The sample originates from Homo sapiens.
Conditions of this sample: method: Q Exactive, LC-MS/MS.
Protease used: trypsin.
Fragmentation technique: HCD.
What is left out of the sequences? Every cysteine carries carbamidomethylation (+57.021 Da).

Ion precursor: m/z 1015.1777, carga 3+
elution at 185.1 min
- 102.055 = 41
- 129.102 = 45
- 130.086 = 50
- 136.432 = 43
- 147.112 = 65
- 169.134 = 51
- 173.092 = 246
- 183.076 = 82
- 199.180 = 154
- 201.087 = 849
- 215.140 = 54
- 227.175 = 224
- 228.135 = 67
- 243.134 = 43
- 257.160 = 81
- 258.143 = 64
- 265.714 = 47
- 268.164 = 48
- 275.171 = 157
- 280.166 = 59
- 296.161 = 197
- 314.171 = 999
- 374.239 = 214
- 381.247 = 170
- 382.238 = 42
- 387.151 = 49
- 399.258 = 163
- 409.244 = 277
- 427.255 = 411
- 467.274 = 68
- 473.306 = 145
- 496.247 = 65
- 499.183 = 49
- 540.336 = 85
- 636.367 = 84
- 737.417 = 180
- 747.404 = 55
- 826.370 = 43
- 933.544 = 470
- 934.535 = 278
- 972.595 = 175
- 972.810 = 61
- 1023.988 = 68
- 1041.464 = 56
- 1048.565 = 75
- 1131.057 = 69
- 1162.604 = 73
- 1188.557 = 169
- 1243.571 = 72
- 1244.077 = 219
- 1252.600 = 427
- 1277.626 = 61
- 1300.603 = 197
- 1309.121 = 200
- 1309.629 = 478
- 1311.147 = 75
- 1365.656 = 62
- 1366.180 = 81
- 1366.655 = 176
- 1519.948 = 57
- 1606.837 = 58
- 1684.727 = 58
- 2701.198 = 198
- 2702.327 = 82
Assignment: EALLIEDTLSNHTDLTDNDPVTYVVQK
Chance of being right: 99%
Elemental formula: C132H211N33O49 | Theoretical neutral mass: 3042.5033 Da | Error: +2.6 ppm | Explained intensity: 76% | Bond coverage: 14 of 26 | Neutral mass: 3042.511 Da | Stretches of unproven order: E1-A2, E6-T16, P20-V21
Identified fragments: 102.055 a1 | 129.102 y1-18 | 130.086 y1-17 | 147.112 y1 | 173.092 a2 | 183.076 b2-18 | 199.180 int. LL-28 | 201.087 b2 | 215.140 int. TL | 227.175 int. LL | 228.135 int. VQ | 243.134 int. IE | 257.160 y2-18 | 258.143 y2-17 | 275.171 y2 | 296.161 b3-18 | 314.171 b3 | 374.239 y3 | 399.258 a4 | 409.244 b4-18 | 427.255 b4 | 467.274 y8^2 | 473.306 y4 | 540.336 b5 | 636.367 y5 | 737.417 y6 | 933.544 y8 | 1048.565 y9 | 1162.604 y10 | 1243.571 y22-18^2 | 1244.077 y22-17^2 | 1252.600 y22^2 | 1277.626 y11 | 1300.603 y23-17^2 | 1309.121 y23^2 | 1309.629 y23^2 isotope | 1365.656 y24^2